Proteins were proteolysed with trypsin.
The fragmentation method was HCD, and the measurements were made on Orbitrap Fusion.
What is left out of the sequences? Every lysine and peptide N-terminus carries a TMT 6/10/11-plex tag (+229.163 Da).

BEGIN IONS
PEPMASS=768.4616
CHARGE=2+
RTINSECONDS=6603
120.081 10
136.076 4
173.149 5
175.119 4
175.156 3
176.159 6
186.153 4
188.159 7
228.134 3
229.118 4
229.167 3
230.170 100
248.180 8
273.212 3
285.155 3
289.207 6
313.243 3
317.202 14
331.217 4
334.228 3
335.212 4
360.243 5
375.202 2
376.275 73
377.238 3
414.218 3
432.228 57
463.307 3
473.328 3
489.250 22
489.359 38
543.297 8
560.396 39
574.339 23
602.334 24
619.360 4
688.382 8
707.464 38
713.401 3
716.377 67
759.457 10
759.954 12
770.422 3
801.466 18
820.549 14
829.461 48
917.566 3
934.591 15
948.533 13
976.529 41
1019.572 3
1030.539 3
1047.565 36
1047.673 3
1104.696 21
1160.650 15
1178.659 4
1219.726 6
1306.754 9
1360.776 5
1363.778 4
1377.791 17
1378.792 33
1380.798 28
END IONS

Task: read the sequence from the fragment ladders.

Precursor (2+) at m/z 768.4616: neutral mass 1534.909 Da.

Series: y; read from: C-terminus; start: water plus a proton (19.018):
y1 376.275: +357.257 = K(+229.16)
y2 489.359: +113.084 = L/I
y3 560.396: +71.037 = A
y4 707.464: +147.068 = F
y5 820.549: +113.085 = L/I
y6 934.591: +114.042 = N
y7 1047.673: +113.082 = L/I
y8 1104.696: +57.023 = G
y9 1219.726: +115.030 = D
From: last y ion; to: whole peptide (MH+); difference: 316.19 = S with the terminal +229.16

From the N-terminus, the b series, with one proton (1.007) as its origin:
b1 317.202: +316.195 = S with the terminal +229.16
b2 432.228: +115.026 = D
b3 489.250: +57.022 = G
b4 602.334: +113.084 = L/I
b5 716.377: +114.043 = N
b6 829.461: +113.084 = L/I
b7 976.529: +147.068 = F
b8 1047.565: +71.036 = A
b9 1160.650: +113.085 = L/I
The last b ion falls 357.26 short of MH+ minus water, which corresponds to K(+229.16)

Record: peptide SDGLNLFALK, matched; mass 1534.912 Da, calculated. The mass differences alone cannot distinguish L from I.

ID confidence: 0.99
Ions assigned: F immonium at 120.081; LN internal at 228.134; intact tag at 230.170; GLN internal at 285.155; a1+ at 289.207; b1+ at 317.202; NLF internal at 375.202; y1+ at 376.275; b2-H2O+ at 414.218; b2+ at 432.228; b3+ at 489.250; y2+ at 489.359; y3+ at 560.396; a4+ at 574.339; b4+ at 602.334; a5+ at 688.382; y4+ at 707.464; b5+ at 716.377; precursor-H2O++ at 759.457; precursor-NH3++ at 759.954; a6+ at 801.466; y5+ at 820.549; b6+ at 829.461; y6-NH3+ at 917.566; y6+ at 934.591; a7+ at 948.533; b7+ at 976.529; a8+ at 1019.572; b8-NH3+ at 1030.539; b8+ at 1047.565; y7+ at 1047.673; y8+ at 1104.696; b9+ at 1160.650; y9+ at 1219.726